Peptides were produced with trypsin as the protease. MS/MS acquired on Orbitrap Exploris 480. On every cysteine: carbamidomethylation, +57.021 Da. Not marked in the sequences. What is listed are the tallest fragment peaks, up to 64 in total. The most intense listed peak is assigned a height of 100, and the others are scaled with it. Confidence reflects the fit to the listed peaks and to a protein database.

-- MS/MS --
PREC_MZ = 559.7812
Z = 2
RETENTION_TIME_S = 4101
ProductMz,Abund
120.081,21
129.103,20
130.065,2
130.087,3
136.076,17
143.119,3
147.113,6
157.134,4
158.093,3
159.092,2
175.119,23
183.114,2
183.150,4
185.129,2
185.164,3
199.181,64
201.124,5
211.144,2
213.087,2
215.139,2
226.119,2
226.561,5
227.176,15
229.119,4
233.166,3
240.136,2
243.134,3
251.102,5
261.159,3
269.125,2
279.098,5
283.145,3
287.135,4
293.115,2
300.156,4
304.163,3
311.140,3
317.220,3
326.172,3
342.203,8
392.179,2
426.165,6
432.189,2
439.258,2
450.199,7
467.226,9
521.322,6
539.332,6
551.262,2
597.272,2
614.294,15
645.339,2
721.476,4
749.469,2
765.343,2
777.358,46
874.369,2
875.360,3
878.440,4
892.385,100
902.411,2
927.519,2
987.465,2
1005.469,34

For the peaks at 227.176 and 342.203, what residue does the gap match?
Here the gap is 115.027, a match for aspartate (D) with its residue mass of 115.027.

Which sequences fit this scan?
ILDYFYER
P(correct): 0.99
Next best: none found

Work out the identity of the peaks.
{"y1": 175.119, "y2": 304.163, "y3": 467.226, "y4": 614.294, "y5": 777.358, "y6": 892.385, "y7": 1005.469, "b2": 227.176, "b3": 342.203, "y1-NH3": 158.093, "y2-NH3": 287.135, "y3-NH3": 450.199, "y4-NH3": 597.272, "y6-H2O": 874.369, "y6-NH3": 875.360, "y7-H2O": 987.465, "a2": 199.181, "p-NH3++": 551.262, "LD-CO internal": 201.124, "LD internal": 229.119, "DY-CO internal": 251.102, "DY internal": 279.098, "YF-CO internal": 283.145, "YE internal": 293.115, "YF internal": 311.140, "LDY internal": 392.179, "DYF internal": 426.165, "immonium F": 120.081, "immonium Y": 136.076}